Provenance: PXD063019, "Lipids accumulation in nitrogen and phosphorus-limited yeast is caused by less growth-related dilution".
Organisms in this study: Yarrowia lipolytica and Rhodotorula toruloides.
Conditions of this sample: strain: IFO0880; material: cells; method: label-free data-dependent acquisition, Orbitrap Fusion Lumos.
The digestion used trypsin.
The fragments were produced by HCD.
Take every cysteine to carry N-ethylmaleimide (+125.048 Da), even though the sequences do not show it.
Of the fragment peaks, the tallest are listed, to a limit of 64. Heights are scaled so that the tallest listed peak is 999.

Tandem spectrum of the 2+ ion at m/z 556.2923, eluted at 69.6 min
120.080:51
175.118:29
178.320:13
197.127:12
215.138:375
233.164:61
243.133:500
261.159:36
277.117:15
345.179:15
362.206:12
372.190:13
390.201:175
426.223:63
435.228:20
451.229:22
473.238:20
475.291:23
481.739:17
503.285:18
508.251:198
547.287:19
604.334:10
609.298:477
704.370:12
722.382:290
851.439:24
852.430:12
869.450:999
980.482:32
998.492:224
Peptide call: IEFLTGFER (confidence 0.99)
Formula: C52H78N12O15
Explained intensity: 98%
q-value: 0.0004
Observed mass: 1110.570 Da
Order not shown by the fragments: F7-E8
Peak assignments: imm F at 120.080; y1+ at 175.118; a2+ at 215.138; internal FL-CO at 233.164; b2+ at 243.133; internal FL at 261.159; internal EF at 277.117; a3+ at 362.206; b3-H2O+ at 372.190; b3+ at 390.201; y7-H2O++ at 426.223; y7++ at 435.228; y3+ at 451.229; a4+ at 475.291; b4+ at 503.285; y4+ at 508.251; precursor-H2O++ at 547.287; b5+ at 604.334; y5+ at 609.298; y6-H2O+ at 704.370; y6+ at 722.382; y7-H2O+ at 851.439; y7-NH3+ at 852.430; y7+ at 869.450; y8-H2O+ at 980.482; y8+ at 998.492